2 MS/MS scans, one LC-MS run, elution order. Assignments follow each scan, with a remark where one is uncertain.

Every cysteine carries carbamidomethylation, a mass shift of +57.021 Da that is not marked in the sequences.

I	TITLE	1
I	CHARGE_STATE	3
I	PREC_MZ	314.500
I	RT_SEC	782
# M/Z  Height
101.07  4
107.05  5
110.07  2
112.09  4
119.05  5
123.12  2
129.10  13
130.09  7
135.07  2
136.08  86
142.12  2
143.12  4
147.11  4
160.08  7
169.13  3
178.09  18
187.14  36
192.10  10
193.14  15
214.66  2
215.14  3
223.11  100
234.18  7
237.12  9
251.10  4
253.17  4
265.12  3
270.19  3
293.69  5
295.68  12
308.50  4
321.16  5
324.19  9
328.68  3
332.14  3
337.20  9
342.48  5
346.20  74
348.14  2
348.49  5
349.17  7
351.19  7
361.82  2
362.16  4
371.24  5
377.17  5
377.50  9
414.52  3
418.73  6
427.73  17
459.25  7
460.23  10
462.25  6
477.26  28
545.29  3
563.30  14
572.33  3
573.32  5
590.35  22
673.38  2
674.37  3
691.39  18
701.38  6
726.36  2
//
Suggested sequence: unassigned
Precursor neutral mass: 940.478 Da

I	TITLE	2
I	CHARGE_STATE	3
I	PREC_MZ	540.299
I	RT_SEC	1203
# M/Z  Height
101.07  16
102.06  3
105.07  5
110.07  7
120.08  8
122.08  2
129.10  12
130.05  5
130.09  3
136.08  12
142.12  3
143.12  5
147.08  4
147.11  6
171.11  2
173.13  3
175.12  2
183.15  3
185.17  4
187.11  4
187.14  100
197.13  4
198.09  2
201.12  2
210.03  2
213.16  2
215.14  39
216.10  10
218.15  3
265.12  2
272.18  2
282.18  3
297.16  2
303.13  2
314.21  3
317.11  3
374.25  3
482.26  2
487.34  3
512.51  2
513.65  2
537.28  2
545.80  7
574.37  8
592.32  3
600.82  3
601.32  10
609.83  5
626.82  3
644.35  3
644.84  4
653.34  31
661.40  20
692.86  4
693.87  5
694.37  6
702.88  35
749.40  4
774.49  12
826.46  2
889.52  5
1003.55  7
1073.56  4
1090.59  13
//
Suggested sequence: TLVSQSNDLSSLRAK [secure]
Modified residues: none
Molecular formula: C67H119N21O25
Organism: Mus musculus
Precursor neutral mass: 1617.875 Da
Order not fixed by the main ion series: T1-L2
Peak labels:
| m/z | ion |
|---|---|
| 147.11 | y(1)+ |
| 218.15 | y(2)+ |
| 374.25 | y(3)+ |
| 487.34 | y(4)+ |
| 574.37 | y(5)+ |
| 661.40 | y(6)+ |
| 774.49 | y(7)+ |
| 889.52 | y(8)+ |
| 1003.55 | y(9)+ |
| 1090.59 | y(10)+ |
| 545.80 | y(10)++ |
| 609.83 | y(11)++ |
| 653.34 | y(12)++ |
| 702.88 | y(13)++ |
| 215.14 | b(2)+ |
| 314.21 | b(3)+ |
| 129.10 | y(1)-H2O+ |
| 130.09 | y(1)-NH3+ |
| 201.12 | y(2)-NH3+ |
| 1073.56 | y(10)-NH3+ |
| 537.28 | y(10)-NH3++ |
| 600.82 | y(11)-H2O++ |
| 601.32 | y(11)-NH3++ |
| 644.35 | y(12)-H2O++ |
| 644.84 | y(12)-NH3++ |
| 693.87 | y(13)-H2O++ |
| 694.37 | y(13)-NH3++ |
| 197.13 | b(2)-H2O+ |
| 692.86 | b(13)-NH3++ |
| 187.14 | a(2)+ |
| 185.17 | int LV-CO |
| 187.11 | int VS |
| 198.09 | int SQ-H2O |
| 213.16 | int LV |
| 216.10 | int SQ |
| 303.13 | int SQS |
| 317.11 | int SND |
| 101.07 | Imm-Q |

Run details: The specimen is from Mus musculus. The study looks for post-translational modifications on mouse protamine 1 to begin to understand the role of conserved non-arginine residues in sperm DNA compaction. Acid-extracted sperm protein was gel-separated, and the protamine band was digested with three different proteases, each analysed separately by LC-MS/MS. Acid-extracted sperm protein, SDS-PAGE; P1/P2 band excised, reduced, alkylated, digested with trypsin, chymotrypsin or Lys-C; nanoLC C18 on Q Exactive, data-dependent top-15, Orbitrap MS/MS. Experimental condition: material: sperm; extract: acid-extracted protein, gel band of protamine 1 and 2. Proteolytic enzyme: trypsin. Measured on Q Exactive.